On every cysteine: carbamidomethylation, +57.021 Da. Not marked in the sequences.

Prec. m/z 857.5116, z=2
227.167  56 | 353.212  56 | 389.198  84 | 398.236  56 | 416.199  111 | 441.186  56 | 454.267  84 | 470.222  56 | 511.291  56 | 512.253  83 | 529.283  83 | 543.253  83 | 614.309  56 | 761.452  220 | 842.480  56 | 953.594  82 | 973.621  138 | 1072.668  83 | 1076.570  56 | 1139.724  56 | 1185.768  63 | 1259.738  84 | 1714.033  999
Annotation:
761.452  y7
973.621  y9 +IV
1072.668  y10 +V
1185.768  y11 +I
398.236  b4
529.283  b5 +M
953.594  b9
512.253  b5-NH3
1714.033  precursor
416.199  internal LGNM
Rank 1: LLGNMIVIVLGHHLGK [0.90]
Modifications: none
Molecular formula: C79H136N22O18S
Calculated monoisotopic mass: 1713.0124 Da
Precursor error: -2.2 ppm
Intensity explained: 70%
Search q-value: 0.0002
Observed mass: 1713.009 Da

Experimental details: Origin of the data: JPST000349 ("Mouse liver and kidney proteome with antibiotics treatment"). This one is from Mus musculus. Experimental condition: material: kidney. Peptides were produced with trypsin as the protease. Spectrometer: TripleTOF 5600.